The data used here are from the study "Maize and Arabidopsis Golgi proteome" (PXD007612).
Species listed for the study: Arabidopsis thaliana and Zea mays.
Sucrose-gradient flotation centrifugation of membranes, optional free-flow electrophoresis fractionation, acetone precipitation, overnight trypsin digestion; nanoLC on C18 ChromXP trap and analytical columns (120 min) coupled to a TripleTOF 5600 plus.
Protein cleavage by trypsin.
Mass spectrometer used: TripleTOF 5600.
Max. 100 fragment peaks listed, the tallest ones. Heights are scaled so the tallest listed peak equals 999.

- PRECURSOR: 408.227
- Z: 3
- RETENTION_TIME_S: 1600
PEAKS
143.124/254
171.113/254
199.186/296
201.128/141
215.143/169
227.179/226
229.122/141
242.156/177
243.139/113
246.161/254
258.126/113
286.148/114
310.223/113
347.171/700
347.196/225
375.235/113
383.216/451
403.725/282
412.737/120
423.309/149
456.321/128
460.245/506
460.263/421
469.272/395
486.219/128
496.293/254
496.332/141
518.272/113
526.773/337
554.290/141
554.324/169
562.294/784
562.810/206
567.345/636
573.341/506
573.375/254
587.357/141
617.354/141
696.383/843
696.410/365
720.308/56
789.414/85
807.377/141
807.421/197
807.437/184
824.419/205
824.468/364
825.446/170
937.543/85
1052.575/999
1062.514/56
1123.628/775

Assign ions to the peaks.
246.161 [y2 +AR]; 383.216 [y3 +H]; 496.293 [y4 +I]; 567.345 [y5 +A]; 696.383 [y6 +E]; 824.419 [y7 +Q]; 412.737 [y7(2+)]; 937.543 [y8 +L]; 469.272 [y8(2+)]; 1052.575 [y9 +D]; 526.773 [y9(2+)]; 1123.628 [y10 +A]; 562.294 [y10(2+)]; 171.113 [b2 +VA]; 286.148 [b3 +D]; 229.122 [y2-NH3]; 807.421 [y7-NH3]; 403.725 [y7-H2O(2+)]; 460.263 [y8-H2O(2+)]; 518.272 [y9-NH3(2+)]; 143.124 [a2]; 242.156 [internal LQ]; 486.219 [internal DLQE]

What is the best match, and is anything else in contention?
VADLQEAIHAR - 99%

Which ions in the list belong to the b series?
b2 and b3.

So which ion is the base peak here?
Identity of m/z 1052.575: y9 - the last 9 residues (DLQEAIHAR), charge 1+.